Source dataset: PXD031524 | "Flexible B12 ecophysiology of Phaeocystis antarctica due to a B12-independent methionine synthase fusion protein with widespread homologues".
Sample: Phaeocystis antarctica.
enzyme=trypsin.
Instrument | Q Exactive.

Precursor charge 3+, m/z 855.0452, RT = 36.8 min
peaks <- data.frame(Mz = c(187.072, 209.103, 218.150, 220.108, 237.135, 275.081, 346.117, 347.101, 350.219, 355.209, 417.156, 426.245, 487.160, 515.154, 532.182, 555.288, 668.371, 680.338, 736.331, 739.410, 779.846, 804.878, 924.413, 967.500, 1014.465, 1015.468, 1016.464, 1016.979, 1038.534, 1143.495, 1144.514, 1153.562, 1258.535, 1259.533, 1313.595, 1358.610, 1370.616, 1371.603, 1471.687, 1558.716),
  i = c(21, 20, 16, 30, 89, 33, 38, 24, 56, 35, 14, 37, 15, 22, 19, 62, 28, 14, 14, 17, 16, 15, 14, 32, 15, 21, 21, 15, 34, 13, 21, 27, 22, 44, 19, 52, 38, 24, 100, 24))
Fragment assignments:
b2 187.072
int(AH) 209.103
y2 218.150
int(C[Carbamidomethyl]N) 275.081
int(C[Carbamidomethyl]NA) 346.117
b3 347.101
y3 355.209
int(C[Carbamidomethyl]NAA) 417.156
y4 426.245
b5-NH3 515.154
b5 532.182
y5 555.288
y6 668.371
y14²⁺ 736.331
y7 739.410
y15²⁺ 779.846
y18²⁺ 924.413
y9 967.500
y20²⁺ 1016.464
y10 1038.534
y11 1153.562
y12 1313.595
y13 1370.616
y15 1558.716
Proposed peptide: GEC[Carbamidomethyl]NAALTSTSTGC[Carbamidomethyl]DANNAIEAHAK (confidence 99%)
Modified residues: carbamidomethylation on C3 and carbamidomethylation on C14
Molecular formula: C100H163N33O42S2
Mass error: +2.5 ppm
Intensity explained: 53%
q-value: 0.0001
From protein: Uncharacterized protein (PANT1444_LOCUS5623, A0A7S0E964)
Organism: Phaeocystis antarctica
Residues the ladder does not order: G1-E2, N4-A5, A6-L7, T8-T10, A24-K25